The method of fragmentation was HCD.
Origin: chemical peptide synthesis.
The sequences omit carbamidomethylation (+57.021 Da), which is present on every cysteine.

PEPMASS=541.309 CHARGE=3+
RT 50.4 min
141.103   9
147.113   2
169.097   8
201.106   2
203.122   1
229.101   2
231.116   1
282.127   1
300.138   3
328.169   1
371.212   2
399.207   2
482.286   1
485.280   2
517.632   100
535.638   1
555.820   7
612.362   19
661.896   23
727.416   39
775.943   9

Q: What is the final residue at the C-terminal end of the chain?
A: Lysine [K].

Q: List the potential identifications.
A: APMVLFLDRVYGIK
Confidence: very high, 99%

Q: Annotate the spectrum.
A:
141.103 → a2
147.113 → y1
169.097 → b2
201.106 → int. PM-CO
203.122 → int. MV-CO
229.101 → int. PM
231.116 → int. MV
282.127 → b3-H2O
300.138 → b3
328.169 → int. PMV
371.212 → a4
399.207 → b4
482.286 → y8++
485.280 → y12+++
517.632 → y13+++
535.638 → precursor-NH3+++
555.820 → y9++
612.362 → y10++
661.896 → y11++
727.416 → y12++
775.943 → y13++